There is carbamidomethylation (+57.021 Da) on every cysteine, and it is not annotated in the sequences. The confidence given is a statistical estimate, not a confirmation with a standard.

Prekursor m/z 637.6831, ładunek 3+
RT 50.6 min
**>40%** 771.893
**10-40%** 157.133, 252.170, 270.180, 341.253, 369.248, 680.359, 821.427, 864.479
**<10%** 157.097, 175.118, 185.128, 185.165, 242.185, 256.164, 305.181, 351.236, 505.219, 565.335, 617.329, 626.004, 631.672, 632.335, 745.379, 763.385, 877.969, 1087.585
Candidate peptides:
#1 (+27.99)-KLVPSRDQTLQEELAR [0.40]
Marked peaks: [(771.89, "y13(2+)"), (821.43, "y14(2+)"), (252.17, "b2-18"), (341.25, "a3"), (369.25, "b3"), (270.18, "b2"), (631.67, "parent-18(3+)"), (185.13, "b3(2+)"), (877.97, "y15(2+)"), (745.38, "y6"), (763.39, "y13-17(2+)"), (617.33, "y5"), (157.10, "b1"), (242.19, "a2"), (351.24, "b3-18"), (1087.59, "y9"), (175.12, "y1")]

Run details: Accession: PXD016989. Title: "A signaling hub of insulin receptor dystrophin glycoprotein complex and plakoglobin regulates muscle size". Species sampled: Mus musculus. Digested with trypsin. Mass spectrometer Q Exactive, fragmentation HCD.